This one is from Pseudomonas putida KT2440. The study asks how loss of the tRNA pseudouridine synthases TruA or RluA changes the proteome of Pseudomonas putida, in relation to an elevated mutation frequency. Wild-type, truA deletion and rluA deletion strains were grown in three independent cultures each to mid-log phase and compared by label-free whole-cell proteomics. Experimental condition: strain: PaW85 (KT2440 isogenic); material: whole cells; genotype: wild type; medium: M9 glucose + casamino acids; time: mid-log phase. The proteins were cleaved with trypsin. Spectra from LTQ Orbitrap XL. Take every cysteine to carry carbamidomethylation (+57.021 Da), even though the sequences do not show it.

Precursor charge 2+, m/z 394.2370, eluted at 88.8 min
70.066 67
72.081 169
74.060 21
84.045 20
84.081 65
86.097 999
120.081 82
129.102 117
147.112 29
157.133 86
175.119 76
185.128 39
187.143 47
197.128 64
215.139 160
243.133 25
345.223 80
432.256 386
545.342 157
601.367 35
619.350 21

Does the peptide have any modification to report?
No, none.

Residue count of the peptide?
Number of residues: 7.

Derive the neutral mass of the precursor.
786.459 Da, which is the difference m/z − 1.00728 multiplied by 2.

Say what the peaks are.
[(86.10, "Imm-L/I"), (432.26, "y4"), (215.14, "a2"), (545.34, "y5"), (345.22, "y3"), (175.12, "y1"), (243.13, "b2"), (84.05, "Imm-E-H2O")]

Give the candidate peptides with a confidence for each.
ELISGIR (confidence 95%)

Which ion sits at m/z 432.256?
m/z 432.256 is due to y4, that is, the last 4 residues (SGIR), charge 1+.

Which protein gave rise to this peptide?
Methyl-accepting chemotaxis protein McpS (mcpS, Q88E10), residues 359 to 365.